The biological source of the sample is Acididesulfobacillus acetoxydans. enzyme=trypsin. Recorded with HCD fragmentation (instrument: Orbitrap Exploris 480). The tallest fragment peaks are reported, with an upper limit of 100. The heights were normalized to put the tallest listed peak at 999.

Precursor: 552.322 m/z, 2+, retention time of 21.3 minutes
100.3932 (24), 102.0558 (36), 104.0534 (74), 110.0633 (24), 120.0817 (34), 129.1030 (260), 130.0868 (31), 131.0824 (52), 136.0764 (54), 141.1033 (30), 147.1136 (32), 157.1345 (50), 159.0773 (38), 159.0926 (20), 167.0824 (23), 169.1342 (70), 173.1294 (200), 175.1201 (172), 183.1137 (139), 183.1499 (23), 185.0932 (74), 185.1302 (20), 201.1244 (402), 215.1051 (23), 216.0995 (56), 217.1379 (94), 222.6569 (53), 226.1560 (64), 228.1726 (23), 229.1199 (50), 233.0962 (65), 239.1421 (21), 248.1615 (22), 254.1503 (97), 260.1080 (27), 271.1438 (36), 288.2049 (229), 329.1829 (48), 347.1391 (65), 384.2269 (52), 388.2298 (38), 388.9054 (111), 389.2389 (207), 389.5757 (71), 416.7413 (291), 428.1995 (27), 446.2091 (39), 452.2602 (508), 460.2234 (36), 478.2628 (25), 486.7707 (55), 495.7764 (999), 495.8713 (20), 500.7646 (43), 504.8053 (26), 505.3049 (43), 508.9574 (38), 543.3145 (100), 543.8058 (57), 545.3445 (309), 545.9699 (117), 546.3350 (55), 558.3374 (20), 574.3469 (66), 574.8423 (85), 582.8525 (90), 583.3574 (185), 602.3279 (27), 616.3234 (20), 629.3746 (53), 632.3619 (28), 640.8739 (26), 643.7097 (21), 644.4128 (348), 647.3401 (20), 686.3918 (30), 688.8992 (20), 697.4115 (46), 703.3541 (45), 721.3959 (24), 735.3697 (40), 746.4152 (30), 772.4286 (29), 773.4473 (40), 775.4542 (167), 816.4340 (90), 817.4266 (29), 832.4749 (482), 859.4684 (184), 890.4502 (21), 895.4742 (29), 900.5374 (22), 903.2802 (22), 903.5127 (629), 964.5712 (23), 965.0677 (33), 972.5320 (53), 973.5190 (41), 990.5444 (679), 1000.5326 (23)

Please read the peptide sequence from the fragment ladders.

The precursor ion (m/z 552.322, charge 2+) has a neutral mass of 1102.629 Da.

Start at 19.018 (water plus a proton) and follow the y series from the C-terminus:
y1 175.1201: +156.1023 = R
y2 288.2049: +113.0848 = L/I
y4 545.3445: +257.1396 = a gap that fits E + K, or R + T (order open)
y5 644.4128: +99.0683 = V
y6 775.4542: +131.0414 = M
y7 832.4749: +57.0207 = G
y8 903.5127: +71.0378 = A
y9 990.5444: +87.0317 = S
Spacing between the final y ion and MH+: 113.09 = L/I

b series read N-terminus first; origin at a proton (1.007):
b2 201.1244: +200.1171 = a gap that fits L/I + S, or T + V (order open)
b? 329.1829: +128.0585 = a gap that fits Q, or A + G (order open)
b? 460.2234: +131.0405 = M
b? 816.4340: +356.2106 = an open gap
Going from the last b ion to the whole peptide (MH+ minus water): 269.19 = a gap that fits L/I + R (order open)

Putting the steps together: LSAGMV<257.1396>LR. This is not a full sequence. I and L are not distinguished.

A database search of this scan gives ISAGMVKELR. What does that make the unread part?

257.1396: KE, 257.138 by calculation
Peptide mass: 1102.617 Da (calculated).

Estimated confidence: 99%
Ion assignments: {"102.0558": "imm(E)", "104.0534": "imm(M)", "131.0824": "internal SA-CO", "159.0773": "internal SA", "173.1294": "a2", "175.1201": "y1", "183.1137": "b2-H2O", "201.1244": "b2", "216.0995": "internal SAG", "228.1726": "internal VK", "254.1503": "b3-H2O", "260.1080": "internal AGM", "288.2049": "y2", "329.1829": "b4", "347.1391": "internal SAGM", "388.2298": "y6++", "416.7413": "y7++", "452.2602": "y8++", "460.2234": "b5", "486.7707": "y9-H2O++", "495.7764": "y9++", "543.3145": "precursor-H2O++", "543.8058": "precursor-NH3++", "545.3445": "y4", "644.4128": "y5", "775.4542": "y6", "816.4340": "b8", "832.4749": "y7", "903.5127": "y8", "972.5320": "y9-H2O", "973.5190": "y9-NH3", "990.5444": "y9"}